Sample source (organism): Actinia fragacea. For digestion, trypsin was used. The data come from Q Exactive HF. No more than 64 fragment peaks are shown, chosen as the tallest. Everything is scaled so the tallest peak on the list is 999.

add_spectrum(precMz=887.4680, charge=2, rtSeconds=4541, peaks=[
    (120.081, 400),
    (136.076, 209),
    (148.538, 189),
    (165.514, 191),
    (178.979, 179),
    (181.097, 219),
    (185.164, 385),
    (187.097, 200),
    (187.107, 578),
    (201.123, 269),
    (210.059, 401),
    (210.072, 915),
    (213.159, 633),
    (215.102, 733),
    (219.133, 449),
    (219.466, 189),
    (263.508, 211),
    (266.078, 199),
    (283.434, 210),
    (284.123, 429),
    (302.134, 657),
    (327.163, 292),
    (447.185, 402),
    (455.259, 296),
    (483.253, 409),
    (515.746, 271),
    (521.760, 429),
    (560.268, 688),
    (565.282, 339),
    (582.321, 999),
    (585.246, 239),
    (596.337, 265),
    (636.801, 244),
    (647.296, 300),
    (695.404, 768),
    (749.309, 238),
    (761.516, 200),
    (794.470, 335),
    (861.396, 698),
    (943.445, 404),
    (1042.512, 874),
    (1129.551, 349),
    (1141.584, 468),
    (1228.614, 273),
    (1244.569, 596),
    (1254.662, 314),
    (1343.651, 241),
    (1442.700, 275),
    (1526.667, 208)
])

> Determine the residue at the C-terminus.
Residue: threonine (T).

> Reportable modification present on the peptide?
No reportable modification.

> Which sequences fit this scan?
DVSPGEYLPTQGVVLVT
Reliability: 99%

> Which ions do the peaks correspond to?
m/z 219.13: y2
m/z 215.10: b2
m/z 302.13: b3
m/z 585.25: b6
m/z 861.40: b8
m/z 1244.57: b12
m/z 1343.65: b13
m/z 1442.70: b14
m/z 201.12: y2-H2O
m/z 284.12: b3-H2O
m/z 187.11: a2
m/z 327.16: int. PTQ
m/z 447.19: int. PGEY
m/z 483.25: int. PTQGV
m/z 560.27: int. PGEYL
m/z 582.32: int. PTQGVV
m/z 136.08: immonium Y